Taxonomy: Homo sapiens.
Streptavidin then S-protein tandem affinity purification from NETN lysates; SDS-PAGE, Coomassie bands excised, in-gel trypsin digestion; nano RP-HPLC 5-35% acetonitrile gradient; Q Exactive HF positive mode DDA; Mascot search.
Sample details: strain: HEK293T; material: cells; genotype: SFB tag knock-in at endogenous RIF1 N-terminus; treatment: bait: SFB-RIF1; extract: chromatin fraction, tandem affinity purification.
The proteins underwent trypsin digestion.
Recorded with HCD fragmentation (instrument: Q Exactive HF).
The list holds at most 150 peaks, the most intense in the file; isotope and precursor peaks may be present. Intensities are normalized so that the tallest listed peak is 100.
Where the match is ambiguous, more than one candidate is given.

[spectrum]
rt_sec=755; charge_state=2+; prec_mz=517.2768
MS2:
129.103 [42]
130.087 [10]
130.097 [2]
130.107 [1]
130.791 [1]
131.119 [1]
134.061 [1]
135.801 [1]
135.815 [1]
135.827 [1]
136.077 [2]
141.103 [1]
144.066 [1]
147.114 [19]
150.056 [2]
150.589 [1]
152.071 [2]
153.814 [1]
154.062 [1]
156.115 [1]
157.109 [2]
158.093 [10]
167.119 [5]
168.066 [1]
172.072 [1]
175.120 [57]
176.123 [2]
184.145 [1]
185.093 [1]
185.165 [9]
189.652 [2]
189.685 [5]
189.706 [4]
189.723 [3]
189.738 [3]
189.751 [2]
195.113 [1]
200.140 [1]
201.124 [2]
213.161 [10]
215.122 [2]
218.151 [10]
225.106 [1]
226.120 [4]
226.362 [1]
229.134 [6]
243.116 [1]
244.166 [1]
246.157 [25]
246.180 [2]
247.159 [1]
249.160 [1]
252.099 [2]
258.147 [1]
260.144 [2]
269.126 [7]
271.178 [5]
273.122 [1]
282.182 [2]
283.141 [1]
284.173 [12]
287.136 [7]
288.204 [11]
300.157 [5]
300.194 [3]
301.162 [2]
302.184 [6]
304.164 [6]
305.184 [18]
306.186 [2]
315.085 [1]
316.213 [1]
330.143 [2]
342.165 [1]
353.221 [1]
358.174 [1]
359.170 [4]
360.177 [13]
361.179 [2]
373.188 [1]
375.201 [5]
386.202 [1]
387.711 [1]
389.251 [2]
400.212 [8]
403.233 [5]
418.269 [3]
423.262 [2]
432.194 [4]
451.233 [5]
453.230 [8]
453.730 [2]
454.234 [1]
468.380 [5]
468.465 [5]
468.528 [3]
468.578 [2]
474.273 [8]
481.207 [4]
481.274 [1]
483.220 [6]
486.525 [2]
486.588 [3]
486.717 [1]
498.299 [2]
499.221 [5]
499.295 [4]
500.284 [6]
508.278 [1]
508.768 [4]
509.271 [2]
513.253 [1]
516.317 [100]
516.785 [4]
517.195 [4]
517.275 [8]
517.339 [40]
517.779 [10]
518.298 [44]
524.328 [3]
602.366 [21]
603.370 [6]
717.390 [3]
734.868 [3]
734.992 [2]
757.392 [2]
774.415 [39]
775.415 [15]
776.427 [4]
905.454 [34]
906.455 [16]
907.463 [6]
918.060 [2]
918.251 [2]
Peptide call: KMGDKVEAR
Match confidence: 99%
Elemental formula: C42H76N14O14S | Calculated monoisotopic mass: 1032.5386 Da | Bond coverage: 8 of 8 | From protein: Pyruvate carboxylase, mitochondrial (PC, P11498) | Position in protein: 148-156 | Precursor neutral mass: 1032.539 Da | Residues the ladder does not order: none
Ions assigned: y1-H2O (157.109), y1-NH3 (158.093), y1 (175.120), y1 13C (176.123), y2-NH3 (229.134), b2-NH3 (243.116), y2 (246.157), y2 13C (247.159), b2 (260.144), VEA internal (300.157), VEA internal 13C (301.162), y3-NH3 (358.174), y3 (375.201), y7^2 (387.711), b4 (432.194), y8^2 (453.230), y8^2 13C (453.730), y8^2 13C2 (454.234), y4 (474.273), prec-H2O^2 (508.278), prec-NH3^2 (508.768), prec-NH3^2 13C (509.271), y5 (602.366), y5 13C (603.370), y6 (717.390), y7-NH3 (757.392), y7 (774.415), y7 13C (775.415), y8 (905.454), y8 13C (906.455), y8 13C2 (907.463)